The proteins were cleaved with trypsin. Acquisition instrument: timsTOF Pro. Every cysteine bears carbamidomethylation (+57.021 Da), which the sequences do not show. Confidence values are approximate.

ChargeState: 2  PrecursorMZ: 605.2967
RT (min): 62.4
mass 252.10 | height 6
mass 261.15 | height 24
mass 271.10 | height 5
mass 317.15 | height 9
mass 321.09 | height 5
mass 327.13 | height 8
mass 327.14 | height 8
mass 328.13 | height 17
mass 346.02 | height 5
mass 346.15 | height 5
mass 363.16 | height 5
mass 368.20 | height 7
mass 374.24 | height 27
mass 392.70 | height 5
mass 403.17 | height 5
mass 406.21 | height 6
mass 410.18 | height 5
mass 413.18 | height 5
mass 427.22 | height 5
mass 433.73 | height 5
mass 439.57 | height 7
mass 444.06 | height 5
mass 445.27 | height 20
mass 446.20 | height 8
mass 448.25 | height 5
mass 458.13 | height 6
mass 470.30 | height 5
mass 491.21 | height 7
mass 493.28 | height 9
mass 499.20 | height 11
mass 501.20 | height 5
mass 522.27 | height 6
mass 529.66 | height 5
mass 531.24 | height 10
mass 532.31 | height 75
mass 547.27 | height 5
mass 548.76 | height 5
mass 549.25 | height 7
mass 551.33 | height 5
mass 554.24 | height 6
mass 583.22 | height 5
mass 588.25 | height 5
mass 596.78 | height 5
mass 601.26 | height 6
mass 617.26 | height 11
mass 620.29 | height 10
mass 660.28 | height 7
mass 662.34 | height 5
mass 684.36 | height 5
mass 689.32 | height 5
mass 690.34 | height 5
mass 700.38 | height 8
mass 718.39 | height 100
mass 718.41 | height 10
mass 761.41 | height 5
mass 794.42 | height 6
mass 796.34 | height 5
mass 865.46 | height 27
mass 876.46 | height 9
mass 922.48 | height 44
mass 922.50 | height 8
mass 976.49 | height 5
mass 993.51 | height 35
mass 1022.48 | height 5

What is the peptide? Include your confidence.
* ESAGFWSALGGK | 0.99

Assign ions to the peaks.
y(3) at 261.15 | b(4)-H2O at 327.13 | internal-SAGF at 363.16 | y(4) at 374.24 | y(5) at 445.27 | y(6) at 532.31 | parent-NH3^2 at 596.78 | b(6)-H2O at 660.28 | y(7)-H2O at 700.38 | y(7) at 718.39 | y(8) at 865.46 | y(9) at 922.48 | y(10)-NH3 at 976.49 | y(10) at 993.51

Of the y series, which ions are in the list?
y3, y4, y5, y6, y7, y8, y9 and y10.

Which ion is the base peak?
m/z 718.39: y(7), the last 7 residues (WSALGGK), charge 1+.

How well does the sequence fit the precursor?
The m/z calculates to 605.2986, so the error is -3.1 ppm.